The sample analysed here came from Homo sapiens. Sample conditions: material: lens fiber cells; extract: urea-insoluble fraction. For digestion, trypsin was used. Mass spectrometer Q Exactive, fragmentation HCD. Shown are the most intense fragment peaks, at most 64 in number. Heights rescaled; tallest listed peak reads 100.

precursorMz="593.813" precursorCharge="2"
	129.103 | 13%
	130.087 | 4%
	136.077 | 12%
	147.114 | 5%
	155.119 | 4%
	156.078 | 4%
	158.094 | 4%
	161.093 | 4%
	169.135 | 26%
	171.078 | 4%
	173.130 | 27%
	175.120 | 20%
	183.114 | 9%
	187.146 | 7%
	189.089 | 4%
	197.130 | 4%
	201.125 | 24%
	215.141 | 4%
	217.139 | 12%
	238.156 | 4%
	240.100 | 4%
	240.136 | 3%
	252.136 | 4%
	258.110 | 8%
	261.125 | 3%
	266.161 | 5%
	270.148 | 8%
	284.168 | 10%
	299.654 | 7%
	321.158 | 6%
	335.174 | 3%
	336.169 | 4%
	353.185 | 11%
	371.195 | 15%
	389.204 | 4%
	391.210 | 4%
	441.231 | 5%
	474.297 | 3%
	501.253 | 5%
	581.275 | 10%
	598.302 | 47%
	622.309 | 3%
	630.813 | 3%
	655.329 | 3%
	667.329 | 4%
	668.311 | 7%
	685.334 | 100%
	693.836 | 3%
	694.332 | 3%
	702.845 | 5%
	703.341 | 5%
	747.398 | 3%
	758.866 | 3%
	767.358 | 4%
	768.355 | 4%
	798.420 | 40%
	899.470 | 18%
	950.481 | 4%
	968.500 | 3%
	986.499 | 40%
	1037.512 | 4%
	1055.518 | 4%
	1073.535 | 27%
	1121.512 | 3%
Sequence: LSSTISPYYR (99%)
Modifications: none
Molecular formula: C54H83N13O17
Monoisotopic mass: 1185.6030 Da
Intensity explained: 71%
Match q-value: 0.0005
Protein: Alpha-crystallin A chain (CRYAA, P02489)
Species: Homo sapiens
Measured neutral mass: 1185.611 Da
Peptide ends: one end was not made by the enzyme
Marked peaks:
175.120 y1
501.253 y3
598.302 y4
685.334 y5
798.420 y6
899.470 y7
986.499 y8
1073.535 y9
201.125 b2
389.204 b4
158.094 y1-17
321.158 y2-17
581.275 y4-17
667.329 y5-18
668.311 y5-17
441.231 y7-18^2
1055.518 y9-18
183.114 b2-18
270.148 b3-18
371.195 b4-18
173.130 a2
161.093 internal ST-28
171.078 internal ST-18
187.146 internal TI-28
189.089 internal ST
197.130 internal TI-18
215.141 internal TI
261.125 internal PY
136.077 imm(Y)